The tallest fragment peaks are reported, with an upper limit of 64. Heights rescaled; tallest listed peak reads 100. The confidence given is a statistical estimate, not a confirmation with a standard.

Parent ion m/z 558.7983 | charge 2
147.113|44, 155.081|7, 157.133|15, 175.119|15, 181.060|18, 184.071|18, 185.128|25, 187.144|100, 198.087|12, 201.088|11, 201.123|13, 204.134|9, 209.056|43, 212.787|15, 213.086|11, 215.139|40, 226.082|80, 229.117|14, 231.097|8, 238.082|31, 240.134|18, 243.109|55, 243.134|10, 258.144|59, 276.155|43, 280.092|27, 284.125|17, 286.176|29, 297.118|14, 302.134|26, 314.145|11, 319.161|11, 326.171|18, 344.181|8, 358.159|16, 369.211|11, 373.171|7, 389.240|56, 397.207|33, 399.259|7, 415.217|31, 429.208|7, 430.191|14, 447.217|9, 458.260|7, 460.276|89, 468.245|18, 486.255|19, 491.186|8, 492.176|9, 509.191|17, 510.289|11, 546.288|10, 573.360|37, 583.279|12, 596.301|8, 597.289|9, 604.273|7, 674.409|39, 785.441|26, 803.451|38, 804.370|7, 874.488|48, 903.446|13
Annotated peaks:
mz,ion
147.113,y1
157.133,int IA-CO
185.128,int IA
187.144,int TI-CO
201.088,int AE
213.086,int ET-H2O
215.139,int TI
226.082,b2-NH3
231.097,int ET
243.109,b2
243.134,int LE
258.144,y2-H2O
276.155,y2
284.125,int AET-H2O
286.176,int TIA
297.118,b3-NH3
302.134,int AET
314.145,b3
326.171,int ETI-H2O
344.181,int ETI
389.240,y3
399.259,int TIAL
415.217,int AETI
430.191,int QAET
460.276,y4
573.360,y5
674.409,y6
785.441,y7-H2O
803.451,y7
874.488,y8
Candidate: NQAETIALEK 99%
Modified residues: none | Formula: C47H81N13O18 | Calculated mass: 1115.5823 Da | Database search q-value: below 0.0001 | From protein: Homeobox protein cut-like 1 (CUX1, P39880) | Location: 155-164 | Protein's organism: Homo sapiens | Neutral mass: 1115.582 Da

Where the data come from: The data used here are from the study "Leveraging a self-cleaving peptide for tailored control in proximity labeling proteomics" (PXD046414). The sample was obtained from Homo sapiens. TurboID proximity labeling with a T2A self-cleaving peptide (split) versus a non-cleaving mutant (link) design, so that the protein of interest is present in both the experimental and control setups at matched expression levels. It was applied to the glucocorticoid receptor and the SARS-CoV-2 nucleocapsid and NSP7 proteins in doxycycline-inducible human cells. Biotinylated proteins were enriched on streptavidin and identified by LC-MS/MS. The sample: material: cells; extract: streptavidin pull-down of biotinylated proteins. Proteolytic enzyme: trypsin. Measurements were performed with Q Exactive HF as the instrument. Charge deconvolution was applied to those fragments whose charge was readable.